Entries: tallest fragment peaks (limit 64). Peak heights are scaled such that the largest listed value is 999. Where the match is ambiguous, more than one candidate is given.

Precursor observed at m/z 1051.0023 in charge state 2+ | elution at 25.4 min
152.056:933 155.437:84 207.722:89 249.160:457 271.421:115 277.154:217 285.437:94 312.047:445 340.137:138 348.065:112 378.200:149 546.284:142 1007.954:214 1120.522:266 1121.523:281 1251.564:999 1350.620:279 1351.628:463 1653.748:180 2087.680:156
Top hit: IYTASNTVMASWTENGEVK
Match probability: 0.90
Not ruled out: none close
Monoisotopic mass: 2099.9834 Da
Explained intensity: 48%
Backbone bonds with an ion: 6 of 18
From protein: DUF4198 domain-containing protein (CCNA_03157, A0A0H3CE32)
Organism: Caulobacter vibrioides
Stretches of unproven order: I1-Y2, A4-T7, A10-E14, N15-K19
Peak assignments: 249.160 is a2 | 277.154 is b2 | 378.200 is b3 | 546.284 is y5 | 1120.522 is y10 | 1121.523 is b11-H2O | 1251.564 is y11 | 1350.620 is y12

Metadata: Sample origin: Caulobacter vibrioides NA1000. Recorded for this sample: strain: NA1000; material: cells; genotype: wild type; time: exponential phase; medium: PYE; extract: SCX fraction, IMAC phosphopeptide enrichment. The proteins had been digested by trypsin. For these measurements the instrument was Q Exactive and fragmentation was done by HCD.